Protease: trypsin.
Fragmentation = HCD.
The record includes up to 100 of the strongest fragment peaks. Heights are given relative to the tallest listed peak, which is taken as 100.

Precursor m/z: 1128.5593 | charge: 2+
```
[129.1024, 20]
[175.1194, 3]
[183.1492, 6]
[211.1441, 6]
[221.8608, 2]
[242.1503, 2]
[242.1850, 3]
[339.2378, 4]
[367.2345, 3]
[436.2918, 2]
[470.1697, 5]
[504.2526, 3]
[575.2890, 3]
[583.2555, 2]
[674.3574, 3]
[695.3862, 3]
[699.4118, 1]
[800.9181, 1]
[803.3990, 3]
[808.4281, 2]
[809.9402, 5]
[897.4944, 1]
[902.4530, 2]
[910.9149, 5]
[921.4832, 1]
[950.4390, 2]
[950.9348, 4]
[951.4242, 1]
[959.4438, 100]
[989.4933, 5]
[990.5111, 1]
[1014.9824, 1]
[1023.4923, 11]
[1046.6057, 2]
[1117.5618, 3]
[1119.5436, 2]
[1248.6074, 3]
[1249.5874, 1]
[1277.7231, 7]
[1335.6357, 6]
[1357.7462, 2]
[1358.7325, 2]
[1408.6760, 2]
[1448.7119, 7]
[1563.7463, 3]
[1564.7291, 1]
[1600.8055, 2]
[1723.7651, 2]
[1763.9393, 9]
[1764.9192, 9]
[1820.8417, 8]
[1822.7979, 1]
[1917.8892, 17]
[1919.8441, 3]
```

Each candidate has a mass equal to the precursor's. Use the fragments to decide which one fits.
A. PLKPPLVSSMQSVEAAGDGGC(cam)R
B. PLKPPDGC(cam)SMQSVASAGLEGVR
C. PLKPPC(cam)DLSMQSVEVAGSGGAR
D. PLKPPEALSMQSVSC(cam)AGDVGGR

C. Match counts for b and y ions: 10 for A, 10 for B, 21 for C and 10 for D.

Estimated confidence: firm, 99%
Assigned peaks: 175.1194 y1; 183.1492 a2; 211.1441 b2; 242.1850 int(LK); 339.2378 b3; 436.2918 b4; 470.1697 int(PPC(cam)D); 504.2526 y6; 575.2890 y7; 583.2555 int(PPC(cam)DL); 674.3574 y8; 803.3990 y9; 910.9149 y18²⁺; 921.4832 b8; 950.4390 y19-H2O²⁺; 950.9348 y19-NH3²⁺; 959.4438 y19²⁺; 989.4933 y11; 990.5111 b9-H2O; 1014.9824 y20-NH3²⁺; 1023.4923 y20²⁺; 1117.5618 y12; 1119.5436 precursor-H2O²⁺; 1248.6074 y13; 1249.5874 b11-H2O; 1335.6357 y14; 1448.7119 y15; 1563.7463 y16; 1564.7291 b14-H2O; 1723.7651 y17; 1820.8417 y18; 1917.8892 y19